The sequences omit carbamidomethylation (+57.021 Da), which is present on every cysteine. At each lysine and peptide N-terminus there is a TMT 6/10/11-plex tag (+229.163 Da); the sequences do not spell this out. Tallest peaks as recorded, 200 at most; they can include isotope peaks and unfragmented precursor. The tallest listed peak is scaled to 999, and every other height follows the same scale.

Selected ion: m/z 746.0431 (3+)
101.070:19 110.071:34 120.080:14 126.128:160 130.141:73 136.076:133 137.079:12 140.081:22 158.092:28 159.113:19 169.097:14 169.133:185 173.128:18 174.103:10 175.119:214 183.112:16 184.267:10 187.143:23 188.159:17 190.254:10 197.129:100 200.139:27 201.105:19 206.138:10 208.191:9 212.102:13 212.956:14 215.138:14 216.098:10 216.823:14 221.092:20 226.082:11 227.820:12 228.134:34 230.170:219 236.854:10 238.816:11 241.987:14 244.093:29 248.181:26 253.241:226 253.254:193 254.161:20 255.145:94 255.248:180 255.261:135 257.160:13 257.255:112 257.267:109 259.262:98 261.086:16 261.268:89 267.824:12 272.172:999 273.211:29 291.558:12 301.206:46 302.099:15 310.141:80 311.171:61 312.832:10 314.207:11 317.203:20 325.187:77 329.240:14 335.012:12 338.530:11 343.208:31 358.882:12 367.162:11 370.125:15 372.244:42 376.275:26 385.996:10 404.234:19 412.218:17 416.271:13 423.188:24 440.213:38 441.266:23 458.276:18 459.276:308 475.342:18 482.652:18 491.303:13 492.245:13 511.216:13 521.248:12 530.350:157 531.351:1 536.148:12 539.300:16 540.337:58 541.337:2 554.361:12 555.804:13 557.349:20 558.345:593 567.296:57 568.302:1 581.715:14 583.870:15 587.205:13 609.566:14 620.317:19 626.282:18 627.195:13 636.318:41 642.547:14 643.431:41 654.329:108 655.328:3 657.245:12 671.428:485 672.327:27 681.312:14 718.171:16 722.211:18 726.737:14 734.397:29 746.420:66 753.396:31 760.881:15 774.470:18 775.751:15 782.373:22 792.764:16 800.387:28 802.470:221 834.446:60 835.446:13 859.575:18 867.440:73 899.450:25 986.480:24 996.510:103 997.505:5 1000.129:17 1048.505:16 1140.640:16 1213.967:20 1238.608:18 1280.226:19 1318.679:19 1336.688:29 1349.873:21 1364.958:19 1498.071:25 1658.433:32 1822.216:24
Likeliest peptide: SSYSVNYGESVTLVCSVR
Confidence: high
Lower-ranked matches: -
Mods: only the fixed ones
Chemical formula: C93[13C]4H155N24[15N]O33S
Calculated monoisotopic mass: 2235.1044 Da
Mass error: +1.4 ppm
Annotation:
tag reporter	126.128
tag reporter	130.141
immonium Y	136.076
immonium Y 13C	137.079
y1-NH3	158.092
y1	175.119
cleaved tag	230.170
y2-NH3	257.160
b1	317.203
y3-H2O	343.208
b2	404.234
y4	521.248
a3	539.300
b3	567.296
b3 13C	568.302
y5	620.317
b4-H2O	636.318
b4	654.329
b4 13C	655.328
b5	753.396
y7	834.446
y7 13C	835.446
b6	867.440

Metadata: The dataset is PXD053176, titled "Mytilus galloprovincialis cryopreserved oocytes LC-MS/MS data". Species sampled: Mytilus galloprovincialis. Experimental condition: material: oocytes; multiplexed conditions: seawater control, DMSO 1.5 M, ethylene glycol 1.5 M, each cryoprotectant with flash freezing or monitored slow freezing; fraction: 4. Digestion: trypsin. Analysis was carried out on LTQ Orbitrap Elite.